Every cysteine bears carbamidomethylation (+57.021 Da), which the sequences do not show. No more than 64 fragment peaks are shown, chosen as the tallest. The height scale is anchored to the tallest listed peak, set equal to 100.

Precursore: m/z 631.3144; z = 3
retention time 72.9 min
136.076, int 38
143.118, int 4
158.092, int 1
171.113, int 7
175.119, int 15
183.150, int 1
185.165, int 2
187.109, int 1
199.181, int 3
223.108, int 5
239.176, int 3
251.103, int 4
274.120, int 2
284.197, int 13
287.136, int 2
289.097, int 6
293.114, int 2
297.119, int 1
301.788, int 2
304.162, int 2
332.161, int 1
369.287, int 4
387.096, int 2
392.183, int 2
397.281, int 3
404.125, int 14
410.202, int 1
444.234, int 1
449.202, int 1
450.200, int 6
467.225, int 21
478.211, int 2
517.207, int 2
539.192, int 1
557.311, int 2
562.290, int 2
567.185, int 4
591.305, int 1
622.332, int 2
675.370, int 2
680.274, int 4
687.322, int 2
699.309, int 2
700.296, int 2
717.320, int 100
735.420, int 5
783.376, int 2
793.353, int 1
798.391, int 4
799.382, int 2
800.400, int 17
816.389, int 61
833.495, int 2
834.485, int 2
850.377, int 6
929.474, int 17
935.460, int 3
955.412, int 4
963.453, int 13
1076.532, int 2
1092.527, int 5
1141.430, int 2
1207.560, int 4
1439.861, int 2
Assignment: VALICQDYLVSYYER (confidence 0.99)
Modified residues: only the fixed ones
Formula: C86H130N20O26S
Theoretical neutral mass: 1890.9186 Da
Precursor mass error: +1.5 ppm
Matched intensity: 86%
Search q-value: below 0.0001
Protein match: N-acetyltransferase domain-containing protein (SMACR_12102, A0A8S9A360)
Location: 241-255
Neutral mass: 1890.921 Da
Interpreted peaks: 717.320 [y5], 816.389 [y6], 136.076 [Y immonium], 467.225 [y3], 929.474 [y7], 800.400 [b7], 175.119 [y1], 404.125 [CQD internal], 284.197 [b3], 963.453 [b8], 171.113 [b2], 450.200 [y3-NH3], 289.097 [CQ internal], 223.108 [SY-CO internal], 1092.527 [y8], 1207.560 [y9], 369.287 [a4], 567.185 [CQDY internal], 143.118 [a2], 251.103 [SY internal], 935.460 [a8], 397.281 [b4], 304.162 [y2], 517.207 [ICQD internal], 392.183 [DYL internal], 274.120 [IC internal], 700.296 [y5-NH3], 557.311 [b5], 287.136 [y2-NH3], 699.309 [y5-H2O], 293.114 [YE internal], 783.376 [b7-NH3], 158.092 [y1-NH3], 187.109 [VS internal]

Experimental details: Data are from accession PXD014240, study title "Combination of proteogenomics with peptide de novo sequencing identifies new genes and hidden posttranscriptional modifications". This one is from Sordaria macrospora. The sample: strain: R19027 (wild type); genotype: wild type; genome: PRJNA391581; material: mycelium; time: 7 days; medium: BMM liquid medium; method: trypsin digestion, pH 8. Proteins were digested with trypsin.